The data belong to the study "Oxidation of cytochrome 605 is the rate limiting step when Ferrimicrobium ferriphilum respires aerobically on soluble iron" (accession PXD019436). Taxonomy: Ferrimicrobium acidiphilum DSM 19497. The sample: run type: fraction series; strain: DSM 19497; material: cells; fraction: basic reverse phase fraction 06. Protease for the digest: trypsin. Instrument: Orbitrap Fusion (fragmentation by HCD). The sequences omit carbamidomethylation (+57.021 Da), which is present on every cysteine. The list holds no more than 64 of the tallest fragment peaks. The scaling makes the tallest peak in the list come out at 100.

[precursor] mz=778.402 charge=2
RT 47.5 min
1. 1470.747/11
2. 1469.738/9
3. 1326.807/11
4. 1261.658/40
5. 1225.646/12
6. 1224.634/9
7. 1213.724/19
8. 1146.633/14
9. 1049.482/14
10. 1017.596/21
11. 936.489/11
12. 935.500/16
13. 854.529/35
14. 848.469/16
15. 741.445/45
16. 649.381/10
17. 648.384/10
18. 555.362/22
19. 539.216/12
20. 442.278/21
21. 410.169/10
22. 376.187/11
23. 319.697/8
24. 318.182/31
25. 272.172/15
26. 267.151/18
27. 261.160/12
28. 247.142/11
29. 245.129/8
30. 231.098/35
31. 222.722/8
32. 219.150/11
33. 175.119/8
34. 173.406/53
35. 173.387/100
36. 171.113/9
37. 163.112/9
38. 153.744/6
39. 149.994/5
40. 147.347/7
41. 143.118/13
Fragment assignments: 741.445 y(6), 1261.658 y(10), 854.529 y(7), 555.362 y(5), 442.278 y(4), 1017.596 y(8), 267.151 a(2), 272.172 y(2), 1146.633 y(9), 539.216 b(4), 410.169 b(3), 175.119 y(1)
ID: FFDEYLWLAVPR - 99%
Mods: none; Explained intensity: 35%; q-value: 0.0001; From protein: Prolipoprotein diacylglyceryl transferase (lgt, A0A0D8FWM8); Position in protein: 212-223; Organism: Ferrimicrobium acidiphilum; Observed mass: 1554.789 Da; Order taken from the database: A9-V10